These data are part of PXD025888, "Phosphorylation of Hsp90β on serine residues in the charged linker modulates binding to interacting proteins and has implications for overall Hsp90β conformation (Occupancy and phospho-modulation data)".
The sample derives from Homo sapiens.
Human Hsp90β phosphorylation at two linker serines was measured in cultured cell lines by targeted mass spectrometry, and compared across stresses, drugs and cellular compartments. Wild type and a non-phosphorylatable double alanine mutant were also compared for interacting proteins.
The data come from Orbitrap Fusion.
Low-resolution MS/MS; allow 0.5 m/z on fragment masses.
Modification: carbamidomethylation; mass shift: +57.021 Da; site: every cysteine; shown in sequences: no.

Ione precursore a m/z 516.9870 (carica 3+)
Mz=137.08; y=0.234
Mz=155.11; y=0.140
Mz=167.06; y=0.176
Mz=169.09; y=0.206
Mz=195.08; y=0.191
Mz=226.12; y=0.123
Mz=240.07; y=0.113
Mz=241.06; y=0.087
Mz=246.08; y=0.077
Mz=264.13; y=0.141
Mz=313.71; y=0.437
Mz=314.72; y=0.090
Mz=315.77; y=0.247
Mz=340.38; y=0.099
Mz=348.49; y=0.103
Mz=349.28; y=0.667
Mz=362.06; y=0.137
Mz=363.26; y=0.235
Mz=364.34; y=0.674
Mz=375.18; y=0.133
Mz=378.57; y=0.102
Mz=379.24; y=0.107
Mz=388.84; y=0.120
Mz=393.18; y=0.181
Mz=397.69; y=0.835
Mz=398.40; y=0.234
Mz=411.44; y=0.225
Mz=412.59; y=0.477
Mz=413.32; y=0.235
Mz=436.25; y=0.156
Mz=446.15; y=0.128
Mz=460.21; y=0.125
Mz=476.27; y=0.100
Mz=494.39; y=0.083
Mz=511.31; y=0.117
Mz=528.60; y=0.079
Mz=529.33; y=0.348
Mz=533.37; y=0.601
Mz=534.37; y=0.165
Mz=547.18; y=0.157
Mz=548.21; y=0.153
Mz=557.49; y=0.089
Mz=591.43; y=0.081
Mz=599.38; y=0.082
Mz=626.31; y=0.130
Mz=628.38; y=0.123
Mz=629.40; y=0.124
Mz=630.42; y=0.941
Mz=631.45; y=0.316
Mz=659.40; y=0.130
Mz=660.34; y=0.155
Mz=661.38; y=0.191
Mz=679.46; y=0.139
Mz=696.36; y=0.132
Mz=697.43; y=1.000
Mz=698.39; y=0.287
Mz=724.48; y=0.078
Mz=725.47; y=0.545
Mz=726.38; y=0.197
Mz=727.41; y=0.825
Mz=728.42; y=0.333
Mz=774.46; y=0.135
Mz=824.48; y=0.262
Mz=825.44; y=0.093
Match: R(+10)PEK(+8)PVPPPPPIAK(+8) (confidence 0.99)
Molecular formula: C54[13C]18H119N11[15N]8O17 | Theoretical neutral mass: 1547.9398 Da | Share of listed intensity explained: 53% | Bonds covered: 11 of 13 | Precursor neutral mass: 1547.939 Da
Identified fragments: 155.11 is y1+ | 226.12 is y2+ | 436.25 is y4+ | 533.37 is y5+ | 630.42 is y6+ | 315.77 is y6++ | 727.41 is y7+ | 364.34 is y7++ | 824.48 is y8+ | 412.59 is y8++ | 264.13 is b2+ | 393.18 is b3+ | 529.33 is b4+ | 626.31 is b5+ | 313.71 is b5++ | 725.47 is b6+ | 363.26 is b6++ | 557.49 is b10++ | 137.08 is y1-H2O+ | 246.08 is b2-H2O+ | 375.18 is b3-H2O+ | 534.37 is y5+ M+1 | 631.45 is y6+ M+1 | 726.38 is b6+ M+1 | 728.42 is y7+ M+1 | 825.44 is y8+ M+1